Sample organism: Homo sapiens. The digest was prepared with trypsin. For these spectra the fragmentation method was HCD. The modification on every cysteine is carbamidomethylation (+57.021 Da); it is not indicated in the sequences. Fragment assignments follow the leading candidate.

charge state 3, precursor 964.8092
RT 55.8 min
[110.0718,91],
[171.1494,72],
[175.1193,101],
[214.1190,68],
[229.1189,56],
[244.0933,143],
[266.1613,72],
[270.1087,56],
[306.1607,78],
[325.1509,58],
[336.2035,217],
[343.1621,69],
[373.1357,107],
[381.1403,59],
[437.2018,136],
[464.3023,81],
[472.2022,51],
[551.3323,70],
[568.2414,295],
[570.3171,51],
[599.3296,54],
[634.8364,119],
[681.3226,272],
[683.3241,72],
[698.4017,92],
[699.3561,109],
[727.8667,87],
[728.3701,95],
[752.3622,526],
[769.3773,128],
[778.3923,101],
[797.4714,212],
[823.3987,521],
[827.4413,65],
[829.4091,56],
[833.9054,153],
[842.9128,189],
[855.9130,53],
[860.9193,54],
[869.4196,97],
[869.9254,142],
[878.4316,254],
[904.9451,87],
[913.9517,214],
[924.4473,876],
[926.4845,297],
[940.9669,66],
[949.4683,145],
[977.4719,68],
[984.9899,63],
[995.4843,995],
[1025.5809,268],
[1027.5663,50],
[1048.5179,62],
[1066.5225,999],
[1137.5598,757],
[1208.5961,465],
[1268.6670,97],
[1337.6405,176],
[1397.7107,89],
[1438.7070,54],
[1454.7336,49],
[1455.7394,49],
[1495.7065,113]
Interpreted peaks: 110.07 [imm(H)]; 171.15 [a2]; 175.12 [y1]; 214.12 [int VN]; 229.12 [int VE]; 244.09 [int NE]; 266.16 [int HK]; 306.16 [y2]; 325.15 [int EVN-H2O]; 336.20 [b3]; 343.16 [int EVN]; 373.14 [int NEE]; 437.20 [y3]; 464.30 [b4]; 472.20 [int EVNE]; 551.33 [b5]; 568.24 [y4]; 570.32 [b10++]; 634.84 [b11++]; 681.32 [y5]; 698.40 [b6]; 699.36 [b12++]; 727.87 [b13++]; 728.37 [b13++ isotope]; 752.36 [y6]; 778.39 [b14++]; 797.47 [b7]; 823.40 [y7]; 833.91 [b15-H2O++]; 842.91 [b15++]; 869.42 [b16-H2O++]; 869.93 [b16-NH3++]; 878.43 [b16++]; 904.95 [b17-H2O++]; 913.95 [b17++]; 924.45 [y8]; 949.47 [b18++]; 977.47 [y9-H2O]; 984.99 [b19++]; 995.48 [y9]; 1025.58 [b9]; 1048.52 [y10-H2O]; 1066.52 [y10]; 1137.56 [y11]; 1208.60 [y12]; 1268.67 [b11]; 1337.64 [y13]; 1397.71 [b12]; 1454.73 [b13]; 1455.74 [b13 isotope]; 1495.71 [y15]
Match: VVHKSFVEVNEEGTEAAAATAAIMMMR
Estimated probability: 99%
Runners-up: n/a
Calculated mass: 2891.3980 Da
Error: +2.7 ppm
Intensity explained: 91%
Taxon: Homo sapiens
Observed mass: 2891.406 Da